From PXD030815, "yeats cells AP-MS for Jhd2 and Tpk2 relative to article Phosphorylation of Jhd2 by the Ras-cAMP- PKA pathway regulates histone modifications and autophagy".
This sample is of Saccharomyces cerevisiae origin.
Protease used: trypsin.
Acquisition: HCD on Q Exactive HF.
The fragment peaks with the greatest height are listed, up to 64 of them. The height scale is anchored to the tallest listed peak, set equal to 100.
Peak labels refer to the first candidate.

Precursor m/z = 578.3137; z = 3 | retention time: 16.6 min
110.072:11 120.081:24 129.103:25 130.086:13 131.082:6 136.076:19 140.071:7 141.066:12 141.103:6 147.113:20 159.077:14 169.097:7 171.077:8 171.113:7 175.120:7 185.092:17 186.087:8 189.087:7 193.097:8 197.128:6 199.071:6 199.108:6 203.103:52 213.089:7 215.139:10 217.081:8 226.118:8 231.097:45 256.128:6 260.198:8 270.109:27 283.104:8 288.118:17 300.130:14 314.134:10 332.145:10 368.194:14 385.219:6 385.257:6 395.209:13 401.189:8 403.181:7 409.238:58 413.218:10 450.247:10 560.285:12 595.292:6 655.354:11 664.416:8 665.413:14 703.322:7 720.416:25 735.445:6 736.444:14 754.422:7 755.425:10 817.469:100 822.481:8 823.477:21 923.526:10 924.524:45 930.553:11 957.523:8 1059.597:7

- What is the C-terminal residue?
  Arginine, written R.

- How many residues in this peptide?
  16 residues long.

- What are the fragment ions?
  175.120 = y1 | 385.257 = y3 | 720.416 = y6 | 817.469 = y7 | 409.238 = y7++ | 930.553 = y8 | 1059.597 = y9 | 159.077 = b2 | 288.118 = b3 | 141.066 = b2-H2O | 270.109 = b3-H2O | 131.082 = a2 | 314.134 = int(TTE-H2O) | 332.145 = int(TTE) | 403.181 = int(ATTE) | 110.072 = H immonium

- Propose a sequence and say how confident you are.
  ASEIATTELPPTHPIR
Estimated confidence: very high, 99%

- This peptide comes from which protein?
  Protein BMH1 (BMH1, P29311), residues 157 to 172; the same sequence is also encoded elsewhere (other genes: 1).

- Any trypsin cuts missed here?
  Count: 0.

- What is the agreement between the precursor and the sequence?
  Taking 578.3125 as the calculated m/z, the error equals +2.1 ppm.